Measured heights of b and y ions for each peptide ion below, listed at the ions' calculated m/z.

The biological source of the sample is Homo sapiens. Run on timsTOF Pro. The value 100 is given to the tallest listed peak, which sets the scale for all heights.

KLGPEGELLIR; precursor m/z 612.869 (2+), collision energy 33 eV
288.2030 99 y2
401.2871 90 y3
514.3712 41 y4
643.4138 16 y5
700.4352 100 y6
711.3672 16 b7
824.4512 36 b8
829.4778 81 y7
926.5306 55 y8
937.5353 59 b9
983.5520 96 y9
1050.6194 66 b10
1096.6361 66 y10

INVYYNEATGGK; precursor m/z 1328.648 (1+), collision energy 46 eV
433.2405 43 y5
490.2660 46 b4
676.3260 100 y7
767.3723 16 b6
839.3894 84 y8
896.4149 52 b7

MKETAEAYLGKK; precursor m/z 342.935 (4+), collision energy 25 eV
275.2078 74 y2
281.1387 52 b5++
332.2292 100 y3
445.3133 42 y4
490.2330 52 b4
561.2701 44 b5
608.3766 61 y5
679.4138 51 y6
690.3127 12 b6

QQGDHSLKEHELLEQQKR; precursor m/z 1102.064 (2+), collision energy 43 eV
303.2139 100 y2
429.1729 48 b4
559.3311 53 y4
653.2638 80 b6
801.4577 15 y6
1309.6859 53 y10
1644.7976 38 b14

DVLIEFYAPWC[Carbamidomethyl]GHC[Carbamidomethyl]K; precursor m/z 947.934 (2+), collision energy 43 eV
215.1026 49 b2
307.1435 33 y2
328.1867 100 b3
441.2708 33 b4
444.2024 9 y3
501.2238 20 y4
570.3134 19 b5
661.2545 5 y5
717.3818 29 b6
847.3338 22 y6
880.4451 13 b7
944.3865 28 y7
951.4822 19 b8
1015.4236 23 y8
1178.4869 14 y9
1325.5554 13 y10
1454.5980 9 y11

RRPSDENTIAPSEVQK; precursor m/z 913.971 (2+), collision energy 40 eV
275.1714 100 y2
313.2095 70 b2
374.2398 91 y3
612.3212 77 b5
687.3672 33 y6
758.4043 60 y7
1140.5756 14 b10